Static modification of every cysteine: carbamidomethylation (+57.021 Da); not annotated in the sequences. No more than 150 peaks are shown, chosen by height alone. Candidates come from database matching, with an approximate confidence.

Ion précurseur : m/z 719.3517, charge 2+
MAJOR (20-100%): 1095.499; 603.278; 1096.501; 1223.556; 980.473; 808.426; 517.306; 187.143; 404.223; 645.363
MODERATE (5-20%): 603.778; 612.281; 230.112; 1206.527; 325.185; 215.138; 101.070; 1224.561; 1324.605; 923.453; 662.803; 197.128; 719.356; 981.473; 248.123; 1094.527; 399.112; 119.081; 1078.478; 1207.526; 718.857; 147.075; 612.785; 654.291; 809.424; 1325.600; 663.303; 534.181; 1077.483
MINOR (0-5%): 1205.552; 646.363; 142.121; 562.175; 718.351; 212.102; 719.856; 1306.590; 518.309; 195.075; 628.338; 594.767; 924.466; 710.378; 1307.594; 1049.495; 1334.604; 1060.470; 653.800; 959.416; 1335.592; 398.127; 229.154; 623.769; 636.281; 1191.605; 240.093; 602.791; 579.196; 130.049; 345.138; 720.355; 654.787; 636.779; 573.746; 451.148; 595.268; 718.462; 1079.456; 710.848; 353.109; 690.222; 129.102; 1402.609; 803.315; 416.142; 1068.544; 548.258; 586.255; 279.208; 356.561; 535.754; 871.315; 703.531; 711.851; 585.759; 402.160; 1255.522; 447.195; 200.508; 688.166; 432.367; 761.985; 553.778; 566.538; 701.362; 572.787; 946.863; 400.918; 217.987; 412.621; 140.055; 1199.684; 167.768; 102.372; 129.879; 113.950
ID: ITQN[Deamidated]GDYQLRTQ, probability 99%
Chemical formula: C60H96N18O23; Calculated monoisotopic mass: 1436.6896 Da; Explained intensity: 78%; Bonds covered: 11 of 11; Source protein: AP-1 complex subunit mu-1 (AP1M1, Q9BXS5)
Fragment matches: 101.070 -> Q immonium, 130.049 -> y1-NH3+, 147.075 -> y1+, 187.143 -> a2+, 197.128 -> b2-H2O+, 215.138 -> b2+, 230.112 -> y2-H2O+, 248.123 -> y2+, 325.185 -> b3-H2O+, 345.138 -> int. TQN[Deamidated], 402.160 -> int. TQN[Deamidated]G, 404.223 -> y3+, 517.306 -> y4+, 518.309 -> y4+ 13C, 548.258 -> y9++, 603.278 -> y10-H2O++, 603.778 -> y10-H2O++ 13C, 612.281 -> y10++, 612.785 -> y10++ 13C, 628.338 -> y5-NH3+, 645.363 -> y5+, 646.363 -> y5+ 13C, 653.800 -> y11-H2O++, 654.291 -> y11-NH3++, 654.787 -> y11-NH3++ 13C, 662.803 -> y11++, 663.303 -> y11++ 13C, 808.426 -> y6+, 809.424 -> y6+ 13C, 923.453 -> y7+, 980.473 -> y8+, 981.473 -> y8+ 13C, 1077.483 -> y9-H2O+, 1078.478 -> y9-NH3+, 1095.499 -> y9+, 1096.501 -> y9+ 13C, 1205.552 -> y10-H2O+, 1206.527 -> y10-NH3+, 1207.526 -> y10-NH3+ 13C, 1223.556 -> y10+, 1224.561 -> y10+ 13C, 1306.590 -> y11-H2O+, 1307.594 -> y11-H2O+ 13C, 1324.605 -> y11+, 1325.600 -> y11+ 13C

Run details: Sample species: Homo sapiens. Fragmented using HCD.